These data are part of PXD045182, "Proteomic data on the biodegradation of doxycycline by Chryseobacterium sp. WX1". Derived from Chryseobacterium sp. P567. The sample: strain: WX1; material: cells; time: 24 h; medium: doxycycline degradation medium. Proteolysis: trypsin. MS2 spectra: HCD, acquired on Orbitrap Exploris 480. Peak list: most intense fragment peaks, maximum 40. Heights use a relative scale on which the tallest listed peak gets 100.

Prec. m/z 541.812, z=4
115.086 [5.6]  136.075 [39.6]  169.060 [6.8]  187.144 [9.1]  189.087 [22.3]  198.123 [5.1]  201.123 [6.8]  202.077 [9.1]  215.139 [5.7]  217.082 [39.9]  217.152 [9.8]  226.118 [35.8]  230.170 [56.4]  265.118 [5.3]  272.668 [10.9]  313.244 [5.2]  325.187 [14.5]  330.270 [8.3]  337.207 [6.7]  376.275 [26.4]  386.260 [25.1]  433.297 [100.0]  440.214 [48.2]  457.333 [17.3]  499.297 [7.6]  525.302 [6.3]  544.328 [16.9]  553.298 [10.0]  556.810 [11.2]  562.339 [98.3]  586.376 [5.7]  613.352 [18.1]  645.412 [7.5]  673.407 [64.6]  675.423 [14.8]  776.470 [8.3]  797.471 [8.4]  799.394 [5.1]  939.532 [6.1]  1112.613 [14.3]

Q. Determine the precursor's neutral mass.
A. Neutral mass: 2163.219 Da; formula: (m/z − 1.00728) × 4.

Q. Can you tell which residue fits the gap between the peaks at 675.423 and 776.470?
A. The gap equals 101.047 and corresponds to threonine (T), which has a residue mass of 101.048.

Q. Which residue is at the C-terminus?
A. Lysine, written K.

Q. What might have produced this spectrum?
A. SEVK(+229.16)PQVDIYTIEGK(+229.16) (confident)

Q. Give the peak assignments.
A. 136.075 Imm-Y | 187.144 TI-CO internal | 189.087 a2 | 198.123 PQ-CO internal | 215.139 TI internal | 217.082 b2 | 217.152 y2++ | 226.118 PQ internal | 230.170 tag ion | 265.118 YT internal | 272.668 y3-H2O++ | 325.187 PQV internal | 337.207 b4++ | 376.275 y1 | 433.297 y2 | 440.214 PQVD internal | 457.333 VK(+229.16) internal | 499.297 b7++ | 544.328 y3-H2O | 553.298 PQVDI internal | 556.810 b8++ | 562.339 y3 | 586.376 EVK(+229.16) internal | 613.352 b9++ | 645.412 a4 | 673.407 b4 | 675.423 y4 | 776.470 y5 | 939.532 y6 | 1112.613 b8

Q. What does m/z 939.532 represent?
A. You are looking at y6 at m/z 939.532, which corresponds to the last 6 residues (YTIEGK), charge 1+.

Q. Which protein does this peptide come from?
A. Adenosylhomocysteinase (ahcY, A0AAD1DUZ9, Chryseobacterium indologenes), residues 325 to 339.